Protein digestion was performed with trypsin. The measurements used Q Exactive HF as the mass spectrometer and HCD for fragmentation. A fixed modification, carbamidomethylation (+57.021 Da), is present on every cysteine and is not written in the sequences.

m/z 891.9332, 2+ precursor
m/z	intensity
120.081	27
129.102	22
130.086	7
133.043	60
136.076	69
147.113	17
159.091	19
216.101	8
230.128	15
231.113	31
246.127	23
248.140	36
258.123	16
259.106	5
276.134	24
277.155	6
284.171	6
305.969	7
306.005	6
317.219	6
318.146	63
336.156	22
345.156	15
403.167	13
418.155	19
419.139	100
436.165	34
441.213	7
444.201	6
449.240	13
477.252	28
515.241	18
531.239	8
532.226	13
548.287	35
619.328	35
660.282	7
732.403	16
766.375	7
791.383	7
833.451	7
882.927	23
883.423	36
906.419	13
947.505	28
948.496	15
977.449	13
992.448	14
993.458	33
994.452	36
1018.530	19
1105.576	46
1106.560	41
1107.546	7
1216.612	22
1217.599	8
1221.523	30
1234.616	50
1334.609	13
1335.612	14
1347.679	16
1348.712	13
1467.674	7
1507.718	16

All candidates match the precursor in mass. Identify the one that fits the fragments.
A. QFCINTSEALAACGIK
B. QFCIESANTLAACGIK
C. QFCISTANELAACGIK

(B)
Count of matched b and y ions: 11 for A, 15 for B and 11 for C.

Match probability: 0.99
Fragment assignments:
  120.081 Imm-F
  129.102 y1-H2O
  130.086 y1-NH3
  133.043 Imm-C(cam)
  147.113 y1
  248.140 a2
  258.123 b2-H2O
  259.106 b2-NH3
  276.134 b2
  317.219 y3
  403.167 internal CIE
  418.155 b3-H2O
  419.139 b3-NH3
  436.165 b3
  477.252 y4
  531.239 b4-H2O
  532.226 b4-NH3
  548.287 y5
  619.328 y6
  660.282 b5-H2O
  732.403 y7
  833.451 y8
  882.927 p-H2O^2
  883.423 p-NH3^2
  947.505 y9
  1018.530 y10
  1105.576 y11
  1216.612 y12-H2O
  1217.599 y12-NH3
  1234.616 y12
  1347.679 y13
  1507.718 y14
Probably mixed in: ATYLIDEADYIACHK (2+), giving y2 284.171, b3 336.156, y3 444.201, b4 449.240, y4 515.241, y6 791.383, y7 906.419, y8 977.449, y10 1221.523, y11 1334.609